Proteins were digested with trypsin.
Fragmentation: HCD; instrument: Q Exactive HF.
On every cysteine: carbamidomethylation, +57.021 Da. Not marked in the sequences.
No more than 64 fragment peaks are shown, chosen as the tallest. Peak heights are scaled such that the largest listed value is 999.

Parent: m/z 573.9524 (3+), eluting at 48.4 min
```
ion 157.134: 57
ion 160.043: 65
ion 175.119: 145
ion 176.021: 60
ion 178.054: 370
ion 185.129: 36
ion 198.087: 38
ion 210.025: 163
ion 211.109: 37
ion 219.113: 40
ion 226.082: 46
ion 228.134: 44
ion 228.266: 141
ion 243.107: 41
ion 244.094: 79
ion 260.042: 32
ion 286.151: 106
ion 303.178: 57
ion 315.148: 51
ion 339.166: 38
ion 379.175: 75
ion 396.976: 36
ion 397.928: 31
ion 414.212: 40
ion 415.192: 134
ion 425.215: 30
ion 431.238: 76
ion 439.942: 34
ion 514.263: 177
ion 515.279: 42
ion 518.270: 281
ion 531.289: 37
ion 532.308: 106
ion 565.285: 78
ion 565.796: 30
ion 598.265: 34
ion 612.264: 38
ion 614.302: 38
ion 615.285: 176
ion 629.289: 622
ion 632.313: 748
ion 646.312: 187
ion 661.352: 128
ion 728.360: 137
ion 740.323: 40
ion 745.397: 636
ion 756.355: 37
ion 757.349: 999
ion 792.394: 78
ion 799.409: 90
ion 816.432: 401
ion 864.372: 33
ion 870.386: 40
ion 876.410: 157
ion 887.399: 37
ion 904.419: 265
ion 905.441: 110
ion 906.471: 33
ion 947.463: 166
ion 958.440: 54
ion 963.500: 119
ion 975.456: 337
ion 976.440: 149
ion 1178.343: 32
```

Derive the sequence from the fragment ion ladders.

The neutral mass is 1718.835 Da for the 3+ precursor at m/z 573.9524.

Start at 19.018 (water plus a proton) and follow the y series from the C-terminus:
y1 175.119: +156.101 = R
y2 303.178: +128.059 = Q
y3 431.238: +128.060 = Q
y4 518.270: +87.032 = S
y5 632.313: +114.043 = N
y6 745.397: +113.084 = L/I
y7 816.432: +71.035 = A
y8 963.500: +147.068 = F
From: last y ion; to: whole peptide (MH+); difference: 756.34 = unidentified residues

The b-ion series, read from the N-terminus, with a start of 1.007 (one proton):
b2 286.151: +285.144 = a gap consistent with E + R, or V + W
b3 415.192: +129.041 = E
b4 514.263: +99.071 = V
b5 629.289: +115.026 = D
b6 757.349: +128.060 = Q
b7 904.419: +147.070 = F
b8 975.456: +71.037 = A

Combined: <gap 285.144>EVDQFALNSQQR. These steps give only the mass of each gap. L stands for leucine or isoleucine, which have the same mass.

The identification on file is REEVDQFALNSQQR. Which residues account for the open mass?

Gap 285.144 -> RE (285.144)
Whole peptide: calculated 1718.834 Da, measured 1718.835.

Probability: 0.99
Assignments: 757.349 b6; 632.313 y5; 745.397 y6; 629.289 b5; 816.432 y7; 975.456 b8; 518.270 y4; 904.419 b7; 514.263 b4; 615.285 y5-17; 947.463 a8; 175.119 y1; 415.192 b3; 963.500 y8; 286.151 b2; 799.409 y7-17; 244.094 int DQ; 431.238 y3; 379.175 b6^2+; 157.134 int AL-28; 303.178 y2; 315.148 b5^2+; 228.134 int LN; 414.212 y3-17; 219.113 int FA; 740.323 b6-17; 614.302 y5-18; 612.264 b5-17; 887.399 b7-17; 185.129 int AL